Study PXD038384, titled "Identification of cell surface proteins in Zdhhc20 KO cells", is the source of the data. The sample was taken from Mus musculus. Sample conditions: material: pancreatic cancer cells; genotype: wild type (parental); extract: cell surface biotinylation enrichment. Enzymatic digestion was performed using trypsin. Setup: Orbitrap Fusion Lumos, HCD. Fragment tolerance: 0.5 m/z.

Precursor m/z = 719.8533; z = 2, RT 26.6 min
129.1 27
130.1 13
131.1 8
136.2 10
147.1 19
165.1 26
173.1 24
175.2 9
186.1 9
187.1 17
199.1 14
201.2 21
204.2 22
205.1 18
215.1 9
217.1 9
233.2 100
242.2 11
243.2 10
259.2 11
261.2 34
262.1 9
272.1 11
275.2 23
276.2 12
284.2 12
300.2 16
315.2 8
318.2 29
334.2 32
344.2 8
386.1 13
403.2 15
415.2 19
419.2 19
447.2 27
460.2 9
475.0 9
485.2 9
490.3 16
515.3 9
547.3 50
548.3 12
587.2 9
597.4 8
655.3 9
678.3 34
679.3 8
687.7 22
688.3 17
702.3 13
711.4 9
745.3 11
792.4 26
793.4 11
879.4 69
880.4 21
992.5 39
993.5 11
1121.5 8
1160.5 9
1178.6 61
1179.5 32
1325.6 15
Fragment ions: 129.1 [y1-H2O+]; 147.1 [y1+]; 186.1 [y2-H2O+]; 187.1 [y2-NH3+]; 204.2 [y2+]; 233.2 [a2+]; 261.2 [b2+]; 275.2 [y3+]; 300.2 [b3-H2O+]; 318.2 [b3+]; 403.2 [y4+]; 419.2 [a4+]; 447.2 [b4+]; 490.3 [y5+]; 547.3 [y6+]; 548.3 [y6+ iso1]; 678.3 [y7+]; 679.3 [y7+ iso1]; 792.4 [y8+]; 793.4 [y8+ iso1]; 879.4 [y9+]; 880.4 [y9+ iso1]; 992.5 [y10+]; 993.5 [y10+ iso1]; 1121.5 [y11+]; 1160.5 [y12-H2O+]; 1178.6 [y12+]; 1179.5 [y12+ iso1]; 1325.6 [y13+]
Leading candidate: IFGELSNMGSQAGK - 0.99
Mods: none
Monoisotopic mass: 1437.6922 Da
Backbone bonds with an ion: 13 of 13
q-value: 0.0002
Protein match: Suprabasin (Sbsn, Q8CIT9)
Location: 68-81
Observed mass: 1437.692 Da
Order not shown by the fragments: none